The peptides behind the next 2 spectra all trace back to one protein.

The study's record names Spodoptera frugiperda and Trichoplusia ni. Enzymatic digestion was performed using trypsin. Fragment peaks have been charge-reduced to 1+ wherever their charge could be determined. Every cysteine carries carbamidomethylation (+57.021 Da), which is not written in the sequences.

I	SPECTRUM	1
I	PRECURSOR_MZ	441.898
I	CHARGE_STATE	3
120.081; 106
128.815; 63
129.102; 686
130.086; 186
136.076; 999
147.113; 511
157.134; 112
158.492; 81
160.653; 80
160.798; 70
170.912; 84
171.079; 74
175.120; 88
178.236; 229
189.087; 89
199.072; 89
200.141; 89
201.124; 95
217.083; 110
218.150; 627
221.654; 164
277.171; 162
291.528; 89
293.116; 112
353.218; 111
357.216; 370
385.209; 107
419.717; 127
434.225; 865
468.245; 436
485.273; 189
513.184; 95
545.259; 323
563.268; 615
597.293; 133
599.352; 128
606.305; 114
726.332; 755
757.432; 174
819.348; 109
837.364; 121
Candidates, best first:
* IKDIQYESEAK [99%]
Matched peaks:
147.113: y1
218.150: y2
434.225: y4
563.268: y5
726.332: y6
357.216: b3
129.102: y1-H2O
130.086: y1-NH3
200.141: y2-H2O
201.124: y2-NH3
545.259: y5-H2O
837.364: y7-NH3
597.293: y10-NH3++
189.087: internal-ES-CO
199.072: internal-ES-H2O
217.083: internal-ES
293.116: internal-YE
485.273: internal-KDIQ
136.076: immonium Y

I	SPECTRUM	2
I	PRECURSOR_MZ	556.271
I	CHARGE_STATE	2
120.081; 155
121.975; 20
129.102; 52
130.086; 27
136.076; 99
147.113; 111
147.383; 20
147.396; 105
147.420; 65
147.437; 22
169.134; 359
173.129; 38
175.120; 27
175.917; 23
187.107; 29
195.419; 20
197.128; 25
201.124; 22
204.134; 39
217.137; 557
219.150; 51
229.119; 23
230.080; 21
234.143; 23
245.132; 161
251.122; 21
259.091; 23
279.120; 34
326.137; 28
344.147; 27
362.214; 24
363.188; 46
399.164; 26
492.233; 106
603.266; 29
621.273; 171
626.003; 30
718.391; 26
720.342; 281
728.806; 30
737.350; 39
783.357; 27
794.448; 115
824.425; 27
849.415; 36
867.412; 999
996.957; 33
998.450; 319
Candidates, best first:
* IMFVEESEK [99%]
Matched peaks:
147.113: y1
363.188: y3
492.233: y4
621.273: y5
720.342: y6
867.412: y7
998.450: y8
245.132: b2
129.102: y1-H2O
130.086: y1-NH3
603.266: y5-H2O
217.137: a2
201.124: internal-VE-CO
229.119: internal-VE
259.091: internal-EE
120.081: immonium F

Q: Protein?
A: RNA helicase (LOC113499171, A0A7E5W479, Trichoplusia ni).

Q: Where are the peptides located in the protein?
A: IKDIQYESEAK (102-112), IMFVEESEK (478-486).

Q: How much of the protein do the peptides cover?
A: They cover 3% of the protein, 20 of its 674 residues.